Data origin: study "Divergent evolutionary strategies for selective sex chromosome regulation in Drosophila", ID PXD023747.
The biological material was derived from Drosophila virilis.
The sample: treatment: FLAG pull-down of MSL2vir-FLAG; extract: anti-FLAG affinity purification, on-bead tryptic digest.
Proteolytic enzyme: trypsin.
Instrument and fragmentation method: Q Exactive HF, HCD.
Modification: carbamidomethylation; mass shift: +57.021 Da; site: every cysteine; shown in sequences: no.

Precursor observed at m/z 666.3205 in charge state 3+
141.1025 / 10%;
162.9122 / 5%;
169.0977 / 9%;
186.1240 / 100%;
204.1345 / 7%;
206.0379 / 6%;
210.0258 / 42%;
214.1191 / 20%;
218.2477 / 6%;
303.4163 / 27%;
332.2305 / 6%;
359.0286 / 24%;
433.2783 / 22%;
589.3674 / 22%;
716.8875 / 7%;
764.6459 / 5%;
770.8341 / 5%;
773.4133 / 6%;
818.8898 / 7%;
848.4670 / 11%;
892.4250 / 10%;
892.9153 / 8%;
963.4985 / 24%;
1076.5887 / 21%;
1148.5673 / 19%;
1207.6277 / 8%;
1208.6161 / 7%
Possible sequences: {"NVFGQDEMIDCVGVTKGK": "high"}
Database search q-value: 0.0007
Measured neutral mass: 1995.940 Da
Order not shown by the fragments: N1-V2, G4-E7, C11-V12, G13-V14, G17-K18
What each peak is:
a2 186.12
y2 204.13
b2 214.12
y3 332.23
y4 433.28
y6 589.37
y15^2 818.89
y8 848.47
y16^2 892.43
y9 963.50
y10 1076.59
y11 1207.63